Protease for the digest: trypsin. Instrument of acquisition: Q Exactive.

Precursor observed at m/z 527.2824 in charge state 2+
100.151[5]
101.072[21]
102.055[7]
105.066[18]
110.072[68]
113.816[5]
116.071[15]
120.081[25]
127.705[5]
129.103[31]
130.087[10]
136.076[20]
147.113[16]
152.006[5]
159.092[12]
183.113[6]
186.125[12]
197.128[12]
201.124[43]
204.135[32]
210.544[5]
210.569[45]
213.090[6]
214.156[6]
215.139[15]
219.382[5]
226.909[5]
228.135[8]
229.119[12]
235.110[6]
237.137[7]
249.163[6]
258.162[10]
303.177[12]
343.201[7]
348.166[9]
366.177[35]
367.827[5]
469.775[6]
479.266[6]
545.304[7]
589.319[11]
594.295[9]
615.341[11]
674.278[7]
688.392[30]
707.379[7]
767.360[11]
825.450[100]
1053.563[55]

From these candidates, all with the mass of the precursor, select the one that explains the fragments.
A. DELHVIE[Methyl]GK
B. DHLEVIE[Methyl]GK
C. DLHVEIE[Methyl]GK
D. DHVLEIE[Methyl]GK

C fits best. Matched b and y ion counts: 5 for A, 7 for B, 10 for C and 6 for D.

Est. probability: 85%
Peak labels: 147.113 is y1 +K; 204.135 is y2 +G; 589.319 is y5 +EIE[Methyl]; 688.392 is y6 +V; 825.450 is y7 +H; 469.775 is y8^2 +L; 229.119 is b2 +DL; 366.177 is b3 +H; 594.295 is b5 +VE; 707.379 is b6 +I; 129.103 is y1-18; 130.087 is y1-17; 186.125 is y2-18; 348.166 is b3-18; 201.124 is a2; 1053.563 is precursor; 237.137 is int. HV; 479.266 is int. LHVE; 102.055 is immonium E; 110.072 is immonium H